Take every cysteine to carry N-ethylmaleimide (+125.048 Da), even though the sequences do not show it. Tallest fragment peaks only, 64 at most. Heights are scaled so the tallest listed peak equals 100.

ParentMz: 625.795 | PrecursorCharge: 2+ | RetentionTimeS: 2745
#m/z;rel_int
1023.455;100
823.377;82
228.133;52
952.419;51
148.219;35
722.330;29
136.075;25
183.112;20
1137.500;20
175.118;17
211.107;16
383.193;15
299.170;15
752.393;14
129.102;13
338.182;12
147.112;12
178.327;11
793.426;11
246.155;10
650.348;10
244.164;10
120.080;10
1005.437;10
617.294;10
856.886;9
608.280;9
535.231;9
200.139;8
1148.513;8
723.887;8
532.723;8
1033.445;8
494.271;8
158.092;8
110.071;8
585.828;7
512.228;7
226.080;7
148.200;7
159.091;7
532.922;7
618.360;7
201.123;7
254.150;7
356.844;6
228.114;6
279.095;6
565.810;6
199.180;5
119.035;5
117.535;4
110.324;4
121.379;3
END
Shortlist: {"LNAETCGVYR": "99%"}
Elemental formula: C53H83N15O18S | Monoisotopic mass: 1249.5761 Da | Backbone bonds with an ion: 8 of 9 | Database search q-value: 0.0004 | Observed mass: 1249.575 Da | Order taken from the database: G7-V8
Assigned peaks: 175.118 [y1]; 338.182 [y2]; 494.271 [y4]; 722.330 [y5]; 823.377 [y6]; 952.419 [y7]; 1023.455 [y8]; 512.228 [y8(2+)]; 1137.500 [y9]; 228.133 [b2]; 299.170 [b3]; 158.092 [y1-NH3]; 1005.437 [y8-H2O]; 211.107 [b2-NH3]; 200.139 [a2]; 136.075 [immonium Y]

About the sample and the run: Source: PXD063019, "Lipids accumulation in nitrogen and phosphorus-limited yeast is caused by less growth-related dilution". The study's record names Yarrowia lipolytica and Rhodotorula toruloides. Conditions of this sample: strain: IFO0880; material: cells; method: label-free data-dependent acquisition, Orbitrap Fusion Lumos. Proteolytic enzyme: trypsin. Fragmentation type: HCD.